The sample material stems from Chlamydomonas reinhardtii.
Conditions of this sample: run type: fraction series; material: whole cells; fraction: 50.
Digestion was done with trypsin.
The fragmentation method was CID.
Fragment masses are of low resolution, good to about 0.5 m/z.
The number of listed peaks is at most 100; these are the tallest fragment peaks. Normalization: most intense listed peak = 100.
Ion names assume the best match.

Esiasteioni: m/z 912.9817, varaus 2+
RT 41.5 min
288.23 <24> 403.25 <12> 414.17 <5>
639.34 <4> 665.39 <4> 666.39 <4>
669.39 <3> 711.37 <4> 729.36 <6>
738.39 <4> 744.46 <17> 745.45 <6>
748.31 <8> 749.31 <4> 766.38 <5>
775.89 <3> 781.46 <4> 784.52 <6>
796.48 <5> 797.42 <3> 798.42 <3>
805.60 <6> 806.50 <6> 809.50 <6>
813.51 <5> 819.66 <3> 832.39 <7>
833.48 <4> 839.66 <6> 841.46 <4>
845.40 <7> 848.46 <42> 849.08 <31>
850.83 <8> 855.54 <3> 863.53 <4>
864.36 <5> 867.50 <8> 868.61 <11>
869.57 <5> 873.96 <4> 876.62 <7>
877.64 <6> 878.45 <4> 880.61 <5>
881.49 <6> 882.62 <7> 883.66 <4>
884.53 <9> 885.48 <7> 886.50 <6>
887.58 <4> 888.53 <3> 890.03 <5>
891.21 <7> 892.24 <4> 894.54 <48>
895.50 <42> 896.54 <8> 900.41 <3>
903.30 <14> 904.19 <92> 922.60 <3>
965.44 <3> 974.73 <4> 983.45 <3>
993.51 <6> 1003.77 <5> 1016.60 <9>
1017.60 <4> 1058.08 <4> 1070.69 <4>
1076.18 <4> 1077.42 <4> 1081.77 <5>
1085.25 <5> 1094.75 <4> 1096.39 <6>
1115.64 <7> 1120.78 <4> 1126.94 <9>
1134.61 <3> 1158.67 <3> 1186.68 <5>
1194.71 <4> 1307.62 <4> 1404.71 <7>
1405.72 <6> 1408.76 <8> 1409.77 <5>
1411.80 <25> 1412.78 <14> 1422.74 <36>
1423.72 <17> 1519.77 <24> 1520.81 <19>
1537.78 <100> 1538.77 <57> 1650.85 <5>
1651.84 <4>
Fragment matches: 288.23 (y2), 403.25 (y3), 414.17 (b4), 639.34 (b6), 781.46 (a8), 809.50 (b8), 832.39 (y7), 833.48 (y7 iso1), 848.46 (y16^2), 894.54 (a9), 904.19 (parent-H2O^2), 922.60 (b9), 993.51 (b10), 1016.60 (y9), 1017.60 (y9 iso1), 1115.64 (y10), 1186.68 (y11), 1194.71 (b12), 1404.71 (b14-H2O), 1411.80 (y13), 1412.78 (y13 iso1), 1422.74 (b14), 1423.72 (b14 iso1), 1519.77 (b15-H2O), 1520.81 (b15-H2O iso1), 1537.78 (b15), 1538.77 (b15 iso1), 1650.85 (b16), 1651.84 (b16 iso1)
Peptide call: EGARPQAVIASNLDDLR, probability 99%
Elemental formula: C76H129N25O27
Theoretical neutral mass: 1823.9490 Da
Error: -0.1 ppm
Matched intensity: 57%
Backbone bonds with an ion: 11 of 16
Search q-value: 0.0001
Protein match: SRP54-type proteins GTP-binding domain-containing protein (CHLRE_05g241450v5, A0A2K3DT85)
Residues whose order the peaks leave open: G2-R4, P5-Q6, S11-N12, L13-D14